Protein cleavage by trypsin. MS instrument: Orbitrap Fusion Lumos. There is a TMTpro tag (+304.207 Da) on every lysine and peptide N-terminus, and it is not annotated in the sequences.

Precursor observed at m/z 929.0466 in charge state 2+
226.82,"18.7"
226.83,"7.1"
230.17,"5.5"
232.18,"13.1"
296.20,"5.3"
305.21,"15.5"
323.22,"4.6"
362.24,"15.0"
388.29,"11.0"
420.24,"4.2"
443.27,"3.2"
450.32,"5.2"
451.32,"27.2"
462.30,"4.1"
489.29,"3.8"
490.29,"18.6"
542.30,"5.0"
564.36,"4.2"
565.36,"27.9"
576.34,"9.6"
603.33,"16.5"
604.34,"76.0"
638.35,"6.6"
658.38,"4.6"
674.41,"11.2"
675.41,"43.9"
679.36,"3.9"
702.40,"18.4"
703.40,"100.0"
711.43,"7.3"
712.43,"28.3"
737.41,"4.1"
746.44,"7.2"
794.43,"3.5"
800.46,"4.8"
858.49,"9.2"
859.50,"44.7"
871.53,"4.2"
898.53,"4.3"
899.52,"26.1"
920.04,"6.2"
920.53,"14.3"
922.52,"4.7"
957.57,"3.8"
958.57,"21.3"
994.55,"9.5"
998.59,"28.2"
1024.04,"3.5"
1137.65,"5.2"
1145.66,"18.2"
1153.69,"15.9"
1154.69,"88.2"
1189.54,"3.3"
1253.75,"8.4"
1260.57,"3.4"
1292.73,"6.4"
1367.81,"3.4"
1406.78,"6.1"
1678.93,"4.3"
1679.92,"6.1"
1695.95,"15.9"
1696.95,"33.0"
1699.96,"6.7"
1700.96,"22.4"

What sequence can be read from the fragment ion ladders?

The precursor, m/z 929.0466 with charge state 2+, has neutral mass 1856.079 Da.

Take water plus a proton (19.018) as the start and read the y series from the C-terminus:
y1 451.32: +432.30 = K(+304.21)
y2 565.36: +114.04 = N
y3 712.43: +147.07 = F
y4 859.50: +147.07 = F
y5 958.57: +99.07 = V
y7 1154.69: +196.12 = a gap consistent with P + V
y8 1253.75: +99.06 = V
Subtract the last y ion from the whole peptide (MH+): 603.34 = residues left unassigned

b-ion ladder, read starting at the N-terminus, from a single proton (1.007):
b1 362.24: +361.23 = G with the terminal +304.21
b2 490.29: +128.05 = Q
b3 604.34: +114.05 = N
b4 703.40: +99.06 = V
b5 800.46: +97.06 = P
b6 899.52: +99.06 = V
b7 998.59: +99.07 = V
b8 1145.66: +147.07 = F
b9 1292.73: +147.07 = F
b10 1406.78: +114.05 = N
Final b -> MH+ less water: 432.30 = K(+304.21)

Calculated mass 1856.081 Da; matched peptide GQNVPVVFFNK.

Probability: 0.99
Explained peaks:
- 451.32: y1
- 565.36: y2
- 712.43: y3
- 859.50: y4
- 958.57: y5
- 1154.69: y7
- 1253.75: y8
- 362.24: b1
- 490.29: b2
- 604.34: b3
- 703.40: b4
- 800.46: b5
- 899.52: b6
- 998.59: b7
- 1145.66: b8
- 1292.73: b9
- 1406.78: b10
- 1137.65: y7-NH3
- 462.30: a2
- 576.34: a3
- 675.41: a4
- 871.53: a6
- 920.04: precursor-H2O²⁺
- 920.53: precursor-NH3²⁺
- 296.20: internal VPV
- 443.27: internal PVVF
- 305.21: whole tag